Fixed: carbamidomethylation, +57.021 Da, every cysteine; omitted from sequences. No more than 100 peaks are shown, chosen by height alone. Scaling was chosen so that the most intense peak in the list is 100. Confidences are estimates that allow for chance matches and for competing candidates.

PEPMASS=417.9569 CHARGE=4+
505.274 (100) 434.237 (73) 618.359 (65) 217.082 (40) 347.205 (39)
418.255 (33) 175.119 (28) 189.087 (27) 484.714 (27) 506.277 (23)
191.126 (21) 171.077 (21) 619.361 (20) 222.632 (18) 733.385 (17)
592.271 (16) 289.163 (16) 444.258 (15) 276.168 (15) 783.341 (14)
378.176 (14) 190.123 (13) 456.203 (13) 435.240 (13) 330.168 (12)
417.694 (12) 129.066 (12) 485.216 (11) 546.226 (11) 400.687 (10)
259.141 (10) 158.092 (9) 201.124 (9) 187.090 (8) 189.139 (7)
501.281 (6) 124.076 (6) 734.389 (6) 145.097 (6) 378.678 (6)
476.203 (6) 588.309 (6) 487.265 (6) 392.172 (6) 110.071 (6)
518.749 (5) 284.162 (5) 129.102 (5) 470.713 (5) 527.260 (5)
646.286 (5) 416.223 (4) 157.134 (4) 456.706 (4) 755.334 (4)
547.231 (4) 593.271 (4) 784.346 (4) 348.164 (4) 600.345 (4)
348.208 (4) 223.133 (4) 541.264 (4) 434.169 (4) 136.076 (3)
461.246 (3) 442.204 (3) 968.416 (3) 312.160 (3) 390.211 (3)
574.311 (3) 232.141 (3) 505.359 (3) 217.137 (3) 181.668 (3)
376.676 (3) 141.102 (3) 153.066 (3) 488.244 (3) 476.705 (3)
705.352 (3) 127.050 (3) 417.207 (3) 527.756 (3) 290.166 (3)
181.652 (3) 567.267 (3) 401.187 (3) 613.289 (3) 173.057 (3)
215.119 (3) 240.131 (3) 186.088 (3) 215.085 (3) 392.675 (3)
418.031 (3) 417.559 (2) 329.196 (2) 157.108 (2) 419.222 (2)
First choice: SEDRTGHQGISGPATR
Posterior probability: 0.99
Modified residues: none; Chemical formula: C66H109N25O26; Calculated monoisotopic mass: 1667.7976 Da; Matched intensity: 32%; Bonds covered: 11 of 15; Taxon: Mycobacterium tuberculosis; Precursor neutral mass: 1667.798 Da; Residues whose order the peaks leave open: S1-E2, D3-G6
Explained peaks:
- immonium H, 110.07
- y1-H2O, 157.11
- y1-NH3, 158.09
- y1, 175.12
- a2, 189.09
- b2, 217.08
- y4²⁺, 222.63
- y4²⁺ 13C, 223.13
- y2-NH3, 259.14
- y2, 276.17
- y3-H2O, 329.20
- y3, 347.21
- y3 13C, 348.21
- b7²⁺, 392.17
- b7²⁺ 13C, 392.68
- y4, 444.26
- b8²⁺, 456.20
- b8²⁺ 13C, 456.71
- b9-NH3²⁺, 476.20
- b9-NH3²⁺ 13C, 476.71
- b9²⁺, 484.71
- b9²⁺ 13C, 485.22
- y5, 501.28
- b10²⁺, 541.26
- y6, 588.31
- b12²⁺, 613.29
- b6, 646.29
- b7, 783.34
- b7 13C, 784.35
- b9, 968.42
Further peaks fit a co-eluting peptide: TDLAGTTR [z=2] - b3 330.17, y4 434.24, y5 505.27, y6 618.36, y7 733.39

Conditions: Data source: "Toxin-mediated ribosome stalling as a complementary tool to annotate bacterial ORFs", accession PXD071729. Sample from Mycobacterium tuberculosis H37Rv. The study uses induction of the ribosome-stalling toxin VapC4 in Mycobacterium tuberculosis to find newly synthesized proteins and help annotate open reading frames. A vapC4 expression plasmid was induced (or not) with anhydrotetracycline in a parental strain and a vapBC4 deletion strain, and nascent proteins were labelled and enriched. Digestion protease: trypsin. Instrument: Orbitrap Eclipse.